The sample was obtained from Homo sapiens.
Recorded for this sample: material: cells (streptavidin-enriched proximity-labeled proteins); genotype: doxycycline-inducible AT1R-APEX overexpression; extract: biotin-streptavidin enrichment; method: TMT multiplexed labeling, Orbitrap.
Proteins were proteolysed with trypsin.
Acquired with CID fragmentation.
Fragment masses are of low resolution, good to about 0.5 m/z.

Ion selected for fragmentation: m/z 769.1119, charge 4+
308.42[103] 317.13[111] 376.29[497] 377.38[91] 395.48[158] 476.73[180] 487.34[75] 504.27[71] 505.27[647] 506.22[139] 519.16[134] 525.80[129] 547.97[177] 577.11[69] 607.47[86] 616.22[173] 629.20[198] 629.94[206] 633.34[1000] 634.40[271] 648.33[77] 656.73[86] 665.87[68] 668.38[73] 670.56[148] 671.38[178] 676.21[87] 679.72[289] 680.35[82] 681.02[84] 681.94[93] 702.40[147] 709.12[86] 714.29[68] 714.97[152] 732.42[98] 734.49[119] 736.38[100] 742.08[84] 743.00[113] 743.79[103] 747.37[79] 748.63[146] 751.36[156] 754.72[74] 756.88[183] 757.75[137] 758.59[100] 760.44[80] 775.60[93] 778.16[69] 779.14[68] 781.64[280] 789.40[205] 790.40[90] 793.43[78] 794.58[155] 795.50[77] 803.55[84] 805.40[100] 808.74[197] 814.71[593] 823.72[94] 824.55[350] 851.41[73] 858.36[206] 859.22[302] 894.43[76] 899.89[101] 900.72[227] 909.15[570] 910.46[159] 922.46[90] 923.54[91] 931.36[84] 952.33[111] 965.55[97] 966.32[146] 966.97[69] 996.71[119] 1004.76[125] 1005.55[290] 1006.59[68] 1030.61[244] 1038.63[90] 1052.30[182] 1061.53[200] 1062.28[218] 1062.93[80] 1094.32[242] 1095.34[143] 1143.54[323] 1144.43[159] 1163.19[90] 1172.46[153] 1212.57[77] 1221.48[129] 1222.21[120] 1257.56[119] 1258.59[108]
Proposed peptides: {"[TMT6plex]-C[Carbamidomethyl]EEMEEGYTQC[Carbamidomethyl]SQFLYGVQEK[TMT6plex]": "almost certain, 99%"}
Mods: a TMT 6/10/11-plex tag on the N-terminus, carbamidomethylation on C1, carbamidomethylation on C11 and a TMT 6/10/11-plex tag on K21 | Calculated monoisotopic mass: 3072.3921 Da | Error: +8.6 ppm | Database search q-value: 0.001 | Source protein: Apoptosis-stimulating of p53 protein 2 (TP53BP2, Q13625) | Precursor neutral mass: 3072.418 Da | Stretches of unproven order: C1-E2, M4-G7, T9-Q10, S12-Q13
Peaks accounted for: 376.29: y1, 377.38: y1+i, 487.34: y2-H2O, 505.27: y2, 506.22: y2+i, 519.16: b2, 633.34: y3, 634.40: y3+i, 648.33: b3, 732.42: y4, 789.40: y5, 790.40: y5+i, 794.58: y11²⁺, 814.71: b11-H2O²⁺, 823.72: b11²⁺, 858.36: y12²⁺ or b12-H2O²⁺, 909.15: y13²⁺, 931.36: b13²⁺, 1004.76: b14²⁺, 1061.53: b15²⁺, 1094.32: b7, 1095.34: b7+i, 1212.57: y8